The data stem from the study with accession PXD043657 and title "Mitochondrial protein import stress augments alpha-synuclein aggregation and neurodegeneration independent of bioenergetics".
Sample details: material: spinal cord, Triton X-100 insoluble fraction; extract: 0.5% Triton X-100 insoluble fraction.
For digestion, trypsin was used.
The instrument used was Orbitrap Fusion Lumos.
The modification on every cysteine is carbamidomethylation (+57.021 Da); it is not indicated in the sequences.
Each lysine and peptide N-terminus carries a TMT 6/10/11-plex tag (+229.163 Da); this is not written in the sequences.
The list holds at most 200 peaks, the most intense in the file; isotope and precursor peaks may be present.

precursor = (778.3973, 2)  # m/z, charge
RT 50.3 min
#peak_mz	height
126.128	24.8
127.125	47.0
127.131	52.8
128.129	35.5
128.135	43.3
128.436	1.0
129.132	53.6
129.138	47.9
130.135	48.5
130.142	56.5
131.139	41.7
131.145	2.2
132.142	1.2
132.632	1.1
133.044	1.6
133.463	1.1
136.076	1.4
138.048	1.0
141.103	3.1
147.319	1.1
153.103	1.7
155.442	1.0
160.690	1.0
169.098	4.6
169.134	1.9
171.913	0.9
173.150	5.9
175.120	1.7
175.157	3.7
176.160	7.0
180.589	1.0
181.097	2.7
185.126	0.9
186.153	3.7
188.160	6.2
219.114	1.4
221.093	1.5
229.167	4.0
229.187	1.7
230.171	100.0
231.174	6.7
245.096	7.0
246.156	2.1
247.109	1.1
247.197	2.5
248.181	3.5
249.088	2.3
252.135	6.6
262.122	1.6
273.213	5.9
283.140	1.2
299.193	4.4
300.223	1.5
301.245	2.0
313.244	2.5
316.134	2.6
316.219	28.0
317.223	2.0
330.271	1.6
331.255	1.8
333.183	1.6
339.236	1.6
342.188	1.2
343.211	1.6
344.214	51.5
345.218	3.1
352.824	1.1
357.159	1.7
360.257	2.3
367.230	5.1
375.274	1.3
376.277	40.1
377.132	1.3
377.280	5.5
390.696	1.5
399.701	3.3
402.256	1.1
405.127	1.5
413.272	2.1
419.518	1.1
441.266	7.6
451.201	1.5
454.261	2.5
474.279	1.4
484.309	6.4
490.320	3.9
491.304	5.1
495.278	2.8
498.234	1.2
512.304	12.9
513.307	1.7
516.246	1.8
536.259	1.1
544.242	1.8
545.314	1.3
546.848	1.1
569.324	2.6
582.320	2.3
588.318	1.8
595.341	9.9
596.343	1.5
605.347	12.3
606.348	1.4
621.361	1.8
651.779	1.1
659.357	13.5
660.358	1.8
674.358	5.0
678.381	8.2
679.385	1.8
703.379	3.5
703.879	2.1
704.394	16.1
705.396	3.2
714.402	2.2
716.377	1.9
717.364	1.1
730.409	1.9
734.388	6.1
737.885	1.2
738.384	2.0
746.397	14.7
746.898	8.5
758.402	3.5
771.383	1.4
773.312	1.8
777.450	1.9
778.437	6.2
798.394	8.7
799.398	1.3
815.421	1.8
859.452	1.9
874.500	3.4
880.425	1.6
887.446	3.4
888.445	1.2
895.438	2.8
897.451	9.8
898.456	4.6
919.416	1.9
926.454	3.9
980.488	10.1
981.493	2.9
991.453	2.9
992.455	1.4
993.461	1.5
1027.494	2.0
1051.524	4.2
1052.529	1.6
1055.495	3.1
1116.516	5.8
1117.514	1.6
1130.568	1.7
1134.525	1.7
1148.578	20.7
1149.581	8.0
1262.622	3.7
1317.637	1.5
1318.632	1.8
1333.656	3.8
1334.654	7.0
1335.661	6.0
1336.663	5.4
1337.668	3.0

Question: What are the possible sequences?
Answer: NPAM(ox)YENDK
Confidence in the match: 99%

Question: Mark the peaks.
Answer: tag ion = 230.171; tag reporter = 130.142; tag reporter = 129.132; tag reporter = 127.131; b1 = 344.214; tag reporter = 130.135; tag reporter = 129.138; tag reporter = 127.125; tag reporter = 128.135; tag reporter = 131.139; y1 = 376.277; tag reporter = 128.129; a1 = 316.219; tag reporter = 126.128; y8-CH4SO = 1148.578; precursor-CH4SO^2+ = 746.397; b3 = 512.304; y3 = 605.347; y6-CH4SO = 980.488; b4-CH4SO = 595.341; y5 = 897.451; precursor-CH4SO^2+ 13C = 746.898; y8-CH4SO 13C = 1149.581; b2 = 441.266; tag ion 13C = 231.174; a3 = 484.309; y4 = 734.388; b8-CH4SO = 1116.516; y1 13C = 377.280; y2 = 491.304; y5 13C = 898.456; y7-CH4SO = 1051.524; b5-CH4SO = 758.402; b6-CH4SO = 887.446; b1 13C = 345.218; y6-CH4SO 13C = 981.493; b3-NH3 = 495.278; internal PAM(ox) = 316.134; tag reporter = 131.145; a2 = 413.272; a1 13C = 317.223; y4-H2O = 716.377; y3-NH3 = 588.318; b3 13C = 513.307; y7-CH4SO 13C = 1052.529; y5-NH3 = 880.425; b8-CH4SO 13C = 1117.514; b4-CH4SO 13C = 596.343; imm(Y) = 136.076; y3 13C = 606.348; y2-NH3 = 474.279; b6-CH4SO 13C = 888.445; tag reporter 13C = 132.142; y4-NH3 = 717.364

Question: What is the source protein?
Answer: Cytochrome b-c1 complex subunit 8 (Uqcrq, Q9CQ69), residues 74 to 82.

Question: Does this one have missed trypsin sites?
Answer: It has none.